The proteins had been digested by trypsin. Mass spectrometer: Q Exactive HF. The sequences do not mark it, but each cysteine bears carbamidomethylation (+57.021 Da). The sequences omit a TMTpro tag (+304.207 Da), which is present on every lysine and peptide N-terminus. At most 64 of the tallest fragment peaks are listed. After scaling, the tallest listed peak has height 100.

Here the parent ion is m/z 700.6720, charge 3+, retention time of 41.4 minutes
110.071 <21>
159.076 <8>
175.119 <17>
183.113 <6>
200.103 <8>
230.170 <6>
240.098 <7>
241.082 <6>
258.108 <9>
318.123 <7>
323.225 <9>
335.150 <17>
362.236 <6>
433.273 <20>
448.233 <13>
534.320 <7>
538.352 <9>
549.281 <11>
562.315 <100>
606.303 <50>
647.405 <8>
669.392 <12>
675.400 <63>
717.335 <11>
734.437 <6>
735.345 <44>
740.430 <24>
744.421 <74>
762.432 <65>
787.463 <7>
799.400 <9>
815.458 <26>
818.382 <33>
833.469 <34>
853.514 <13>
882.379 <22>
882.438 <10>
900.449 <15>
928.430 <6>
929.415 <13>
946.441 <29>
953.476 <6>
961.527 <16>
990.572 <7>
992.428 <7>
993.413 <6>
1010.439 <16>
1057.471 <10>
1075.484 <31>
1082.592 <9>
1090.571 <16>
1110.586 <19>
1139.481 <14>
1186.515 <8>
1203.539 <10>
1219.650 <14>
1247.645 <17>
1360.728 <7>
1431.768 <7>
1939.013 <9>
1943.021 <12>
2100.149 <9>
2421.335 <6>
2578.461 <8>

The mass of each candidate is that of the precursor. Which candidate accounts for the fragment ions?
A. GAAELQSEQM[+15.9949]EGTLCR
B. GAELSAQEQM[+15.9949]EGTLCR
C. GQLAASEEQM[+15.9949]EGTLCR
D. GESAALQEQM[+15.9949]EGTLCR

Choose B, GAELSAQEQM[+15.9949]EGTLCR. Matched b and y fragment ions: 13 for A, 17 for B, 12 for C and 13 for D.

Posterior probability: 99%
Interpreted peaks: 159.076 (SA internal), 175.119 (y1), 200.103 (AQ internal), 240.098 (QE-H2O internal), 258.108 (QE internal), 318.123 (y2-NH3), 335.150 (y2), 362.236 (b1), 433.273 (b2), 448.233 (y3), 534.320 (a3), 549.281 (y4), 562.315 (b3), 606.303 (y5), 647.405 (a4), 675.400 (b4), 717.335 (y6-H2O), 734.437 (a5), 735.345 (y6), 744.421 (b5-H2O), 762.432 (b5), 815.458 (b6-H2O), 818.382 (y7-CH4SO), 833.469 (b6), 882.379 (y7), 946.441 (y8-CH4SO), 961.527 (b7), 992.428 (y8-H2O), 993.413 (y8-NH3), 1010.439 (y8), 1075.484 (y9-CH4SO), 1090.571 (b8), 1139.481 (y9), 1203.539 (y10-CH4SO)